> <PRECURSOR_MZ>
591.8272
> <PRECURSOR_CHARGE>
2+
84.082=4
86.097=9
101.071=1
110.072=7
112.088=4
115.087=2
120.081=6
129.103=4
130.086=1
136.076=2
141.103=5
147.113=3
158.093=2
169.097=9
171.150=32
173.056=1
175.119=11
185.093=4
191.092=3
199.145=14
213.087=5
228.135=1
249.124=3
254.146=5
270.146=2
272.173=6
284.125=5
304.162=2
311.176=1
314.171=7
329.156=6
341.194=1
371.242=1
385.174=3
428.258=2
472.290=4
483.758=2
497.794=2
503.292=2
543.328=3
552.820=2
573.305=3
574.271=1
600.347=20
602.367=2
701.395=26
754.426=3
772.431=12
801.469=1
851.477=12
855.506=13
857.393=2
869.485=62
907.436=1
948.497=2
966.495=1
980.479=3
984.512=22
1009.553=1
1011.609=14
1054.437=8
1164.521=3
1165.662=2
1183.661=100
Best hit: VVDPATGATVPR
Confidence: 0.99
Precursor error: -0.5 ppm; Bond coverage: 10 of 11; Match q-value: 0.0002; From protein: Long-chain-fatty-acid--CoA ligase (fadD, A0ABY3YXM3); Location: 387-398; Observed mass: 1181.640 Da; Order not fixed by the main ion series: none
Assignments: y1+ +R = 175.119; y2+ +P = 272.173; y3+ +V = 371.242; y4+ +T = 472.290; y5+ +A = 543.328; y6+ +G = 600.347; y7+ +T = 701.395; y8+ +A = 772.431; y9+ +P = 869.485; y10+ +D = 984.512; b2+ +VV = 199.145; b3+ +D = 314.171; y1-NH3+ = 158.093; y8-H2O+ = 754.426; y9-H2O+ = 851.477; y10-H2O+ = 966.495; y10-H2O++ = 483.758; a2+ = 171.150; int(PA-CO) = 141.103; int(PA) = 169.097; int(DP-CO) = 185.093; int(DP) = 213.087; int(PAT) = 270.146; int(DPA) = 284.125; int(DPAT) = 385.174; Imm-R-NH3 = 112.088

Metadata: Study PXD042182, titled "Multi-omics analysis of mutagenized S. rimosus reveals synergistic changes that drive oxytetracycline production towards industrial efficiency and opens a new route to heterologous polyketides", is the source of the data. Taxonomy: Streptomyces rimosus subsp. rimosus. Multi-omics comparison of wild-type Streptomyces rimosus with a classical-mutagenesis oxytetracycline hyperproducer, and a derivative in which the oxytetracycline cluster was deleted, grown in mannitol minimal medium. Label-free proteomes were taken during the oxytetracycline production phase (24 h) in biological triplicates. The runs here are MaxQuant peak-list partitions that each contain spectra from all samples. Sample conditions: material: cells. Protease for the digest: trypsin. Data were collected on Q Exactive HF. Charge deconvolution was applied to those fragments whose charge was readable.